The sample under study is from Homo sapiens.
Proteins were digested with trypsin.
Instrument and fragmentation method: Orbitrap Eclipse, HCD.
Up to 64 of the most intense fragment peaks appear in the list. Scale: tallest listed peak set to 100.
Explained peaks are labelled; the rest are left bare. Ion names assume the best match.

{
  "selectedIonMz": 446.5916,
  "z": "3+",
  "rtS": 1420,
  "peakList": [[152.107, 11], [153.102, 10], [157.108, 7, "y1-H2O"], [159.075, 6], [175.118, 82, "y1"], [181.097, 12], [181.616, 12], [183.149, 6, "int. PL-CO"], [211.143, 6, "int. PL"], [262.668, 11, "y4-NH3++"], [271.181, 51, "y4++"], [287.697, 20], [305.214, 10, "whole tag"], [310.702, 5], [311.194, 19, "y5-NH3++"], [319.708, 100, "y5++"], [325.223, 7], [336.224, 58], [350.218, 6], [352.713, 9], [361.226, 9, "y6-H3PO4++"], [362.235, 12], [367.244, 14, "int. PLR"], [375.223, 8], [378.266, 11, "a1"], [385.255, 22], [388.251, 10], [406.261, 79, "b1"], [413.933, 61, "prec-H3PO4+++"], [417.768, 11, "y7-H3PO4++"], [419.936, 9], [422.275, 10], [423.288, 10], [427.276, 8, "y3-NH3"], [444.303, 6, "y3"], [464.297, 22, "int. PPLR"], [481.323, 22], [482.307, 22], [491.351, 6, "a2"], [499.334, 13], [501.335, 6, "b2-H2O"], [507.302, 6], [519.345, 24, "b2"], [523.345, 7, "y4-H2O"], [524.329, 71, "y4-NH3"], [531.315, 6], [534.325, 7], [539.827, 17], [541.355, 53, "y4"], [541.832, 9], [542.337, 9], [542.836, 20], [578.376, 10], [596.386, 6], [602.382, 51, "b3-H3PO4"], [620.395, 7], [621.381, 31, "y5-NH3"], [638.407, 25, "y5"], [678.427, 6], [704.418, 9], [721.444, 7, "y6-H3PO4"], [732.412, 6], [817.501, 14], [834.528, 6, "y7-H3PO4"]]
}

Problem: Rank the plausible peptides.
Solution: [+304.2071]-TLT[+79.9663]PPLRR
Estimated confidence: confident, 99%
Other candidates: none found